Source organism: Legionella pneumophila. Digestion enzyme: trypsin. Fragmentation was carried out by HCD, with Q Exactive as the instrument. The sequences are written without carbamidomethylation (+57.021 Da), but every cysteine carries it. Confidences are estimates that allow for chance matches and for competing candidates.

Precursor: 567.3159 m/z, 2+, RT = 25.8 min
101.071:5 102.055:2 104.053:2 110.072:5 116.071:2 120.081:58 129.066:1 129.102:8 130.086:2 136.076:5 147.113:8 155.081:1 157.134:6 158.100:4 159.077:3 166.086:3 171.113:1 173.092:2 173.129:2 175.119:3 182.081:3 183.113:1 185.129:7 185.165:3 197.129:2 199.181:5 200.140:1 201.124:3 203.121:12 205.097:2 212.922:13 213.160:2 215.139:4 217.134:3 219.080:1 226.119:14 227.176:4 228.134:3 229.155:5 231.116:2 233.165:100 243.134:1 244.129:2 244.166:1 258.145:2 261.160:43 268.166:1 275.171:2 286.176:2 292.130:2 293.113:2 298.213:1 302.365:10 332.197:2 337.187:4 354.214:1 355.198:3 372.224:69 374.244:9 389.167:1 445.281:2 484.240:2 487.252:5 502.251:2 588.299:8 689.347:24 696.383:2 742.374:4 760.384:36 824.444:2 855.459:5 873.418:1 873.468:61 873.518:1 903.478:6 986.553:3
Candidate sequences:
1. FILATTDPQK [almost certain, 99%]
Formula: C52H84N12O16; Calculated mass: 1132.6128 Da; Matched intensity: 79%; Neutral mass: 1132.617 Da; Order taken from the database: none
Labelled peaks: {"101.071": "Q immonium", "120.081": "F immonium", "129.102": "y1-H2O", "130.086": "y1-NH3", "147.113": "y1", "155.081": "internal AT-H2O", "157.134": "internal LA-CO", "173.092": "internal AT", "185.129": "internal LA", "199.181": "internal IL-CO", "226.119": "internal PQ", "227.176": "internal IL", "233.165": "a2", "258.145": "y2-NH3", "261.160": "b2", "268.166": "internal LAT-H2O", "275.171": "y2", "286.176": "internal LAT", "298.213": "internal ILA", "354.214": "y3-H2O", "355.198": "y3-NH3", "372.224": "y3", "374.244": "b3", "389.167": "internal ATTD", "445.281": "b4", "487.252": "y4", "588.299": "y5", "689.347": "y6", "742.374": "y7-H2O", "760.384": "y7", "855.459": "y8-H2O", "873.468": "y8", "986.553": "y9"}